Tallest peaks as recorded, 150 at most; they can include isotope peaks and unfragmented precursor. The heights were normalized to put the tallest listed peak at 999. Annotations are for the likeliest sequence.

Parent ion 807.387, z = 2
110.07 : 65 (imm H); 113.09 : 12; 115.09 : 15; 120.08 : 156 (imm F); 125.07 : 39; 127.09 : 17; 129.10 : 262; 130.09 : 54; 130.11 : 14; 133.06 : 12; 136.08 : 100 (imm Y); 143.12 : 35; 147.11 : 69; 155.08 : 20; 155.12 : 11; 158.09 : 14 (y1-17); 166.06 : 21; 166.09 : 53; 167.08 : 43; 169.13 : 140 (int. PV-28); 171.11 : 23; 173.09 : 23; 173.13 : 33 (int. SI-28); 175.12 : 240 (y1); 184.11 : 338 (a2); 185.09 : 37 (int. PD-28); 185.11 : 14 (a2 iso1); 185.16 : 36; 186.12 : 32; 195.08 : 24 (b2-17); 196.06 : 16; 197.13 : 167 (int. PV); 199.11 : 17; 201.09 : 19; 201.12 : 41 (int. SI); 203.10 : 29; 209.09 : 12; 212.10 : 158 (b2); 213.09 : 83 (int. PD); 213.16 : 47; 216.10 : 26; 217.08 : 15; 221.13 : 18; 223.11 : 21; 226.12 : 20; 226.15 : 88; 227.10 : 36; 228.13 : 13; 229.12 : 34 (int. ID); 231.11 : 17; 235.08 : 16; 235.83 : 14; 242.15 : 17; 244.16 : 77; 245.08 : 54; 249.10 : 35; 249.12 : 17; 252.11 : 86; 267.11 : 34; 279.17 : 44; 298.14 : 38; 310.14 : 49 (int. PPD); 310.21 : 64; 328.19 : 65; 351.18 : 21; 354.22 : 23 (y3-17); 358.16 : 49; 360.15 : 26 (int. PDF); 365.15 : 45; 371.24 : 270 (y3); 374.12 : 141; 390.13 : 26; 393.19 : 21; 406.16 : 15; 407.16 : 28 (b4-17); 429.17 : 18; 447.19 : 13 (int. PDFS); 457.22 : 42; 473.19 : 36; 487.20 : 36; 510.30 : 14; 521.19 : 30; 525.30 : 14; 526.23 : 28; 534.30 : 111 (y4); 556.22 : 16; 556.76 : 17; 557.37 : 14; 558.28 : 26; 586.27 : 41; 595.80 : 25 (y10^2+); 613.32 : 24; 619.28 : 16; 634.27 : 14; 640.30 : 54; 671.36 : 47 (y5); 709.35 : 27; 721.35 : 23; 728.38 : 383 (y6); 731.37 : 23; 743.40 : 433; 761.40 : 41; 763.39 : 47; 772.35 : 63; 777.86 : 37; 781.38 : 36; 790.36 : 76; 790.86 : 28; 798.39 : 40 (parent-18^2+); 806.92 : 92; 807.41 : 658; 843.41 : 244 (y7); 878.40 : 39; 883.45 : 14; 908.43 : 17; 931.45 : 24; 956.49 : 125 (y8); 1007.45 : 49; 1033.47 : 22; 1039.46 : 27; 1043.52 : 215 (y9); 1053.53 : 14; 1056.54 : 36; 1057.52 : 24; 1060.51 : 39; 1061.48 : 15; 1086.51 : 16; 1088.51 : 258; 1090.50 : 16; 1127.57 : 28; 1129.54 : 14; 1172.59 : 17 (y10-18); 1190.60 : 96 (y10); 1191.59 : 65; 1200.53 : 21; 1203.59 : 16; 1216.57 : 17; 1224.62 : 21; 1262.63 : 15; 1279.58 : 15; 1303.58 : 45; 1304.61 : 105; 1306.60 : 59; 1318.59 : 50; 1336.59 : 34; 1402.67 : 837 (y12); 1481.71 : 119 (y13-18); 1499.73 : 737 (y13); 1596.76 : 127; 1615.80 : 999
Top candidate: NPPDFSIDGHYPVR 99%
Monoisotopic mass: 1612.7634 Da; Share of listed intensity explained: 44%; Bonds covered: 11 of 13; Source protein: 2-carboxy-D-arabinitol-1-phosphatase (BRADI_4g39570v3, I1ITE0); Position in protein: 159-172; Organism: Brachypodium distachyon

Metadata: The sample analysed here came from Brachypodium distachyon. Recorded for this sample: material: leaf; health: healthy; extract: co-immunoprecipitation eluate, in-gel trypsin digest. Enzyme used for proteolysis: trypsin. Mass spectrometer: Q Exactive HF. Fragments with a clear isotope pattern were recalculated as singly charged ions.